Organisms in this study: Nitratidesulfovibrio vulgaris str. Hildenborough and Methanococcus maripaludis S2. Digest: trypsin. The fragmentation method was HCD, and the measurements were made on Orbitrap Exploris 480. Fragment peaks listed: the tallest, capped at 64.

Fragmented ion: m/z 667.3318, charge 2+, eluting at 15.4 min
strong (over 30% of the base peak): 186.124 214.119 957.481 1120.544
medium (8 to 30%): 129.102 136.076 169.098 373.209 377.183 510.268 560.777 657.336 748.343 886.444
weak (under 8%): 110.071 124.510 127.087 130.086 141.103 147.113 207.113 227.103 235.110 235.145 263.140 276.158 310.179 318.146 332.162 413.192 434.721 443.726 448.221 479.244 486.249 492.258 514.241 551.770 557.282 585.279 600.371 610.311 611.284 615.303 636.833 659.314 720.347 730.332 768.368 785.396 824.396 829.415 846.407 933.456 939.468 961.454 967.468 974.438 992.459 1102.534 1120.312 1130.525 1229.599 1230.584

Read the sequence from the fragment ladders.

With a charge of 2+, the precursor at m/z 667.3318 amounts to 1332.649 Da as a neutral molecule.

y ions, from the C-terminus, starting at water plus a proton (19.018):
y1 147.113: +128.095 = K
y2 276.158: +129.045 = E
y3 373.209: +97.051 = P
y4 510.268: +137.059 = H
y5 657.336: +147.068 = F
y6 785.396: +128.060 = Q
y7 886.444: +101.048 = T
y8 957.481: +71.037 = A
y9 1120.544: +163.063 = Y
Remaining mass between the last y ion and MH+: 213.11 = a gap, perhaps G + R, or N + V

The b ladder begins at 1.007 (a proton) and is read from the N-terminus:
b2 214.119: +213.112 = a gap, perhaps G + R, or N + V
b3 377.183: +163.064 = Y
b4 448.221: +71.038 = A
b? 824.396: +376.175 = residues left unassigned
b? 961.454: +137.058 = H
What remains between the final b ion and the whole peptide (MH+, less water)? 354.19 = residues left unassigned

Sequence with mass gaps: {213.112}YATQFHPEK.

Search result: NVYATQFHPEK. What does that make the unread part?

213.112 Da is NV, whose residues add up to 213.111.
The peptide's calculated mass is 1332.646 Da.

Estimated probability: 0.99
Peak labels:
H immonium: 110.07
y1-H2O: 129.10
y1-NH3: 130.09
Y immonium: 136.08
y1: 147.11
a2: 186.12
int YA-CO: 207.11
b2: 214.12
int PE: 227.10
int YA: 235.11
int VY-CO: 235.15
int VY: 263.14
y2: 276.16
y3: 373.21
b3: 377.18
int QFH: 413.19
y7-H2O^2: 434.72
y7^2: 443.73
b4: 448.22
y8^2: 479.24
y4-H2O: 492.26
y4: 510.27
int TQFH: 514.24
y9-H2O^2: 551.77
y9^2: 560.78
b10-H2O^2: 585.28
y10^2: 610.31
y5: 657.34
b6-H2O: 659.31
y6-NH3: 768.37
y6: 785.40
b7: 824.40
y7: 886.44
a8: 933.46
y8-H2O: 939.47
y8: 957.48
b8: 961.45
y9-H2O: 1102.53
y9: 1120.54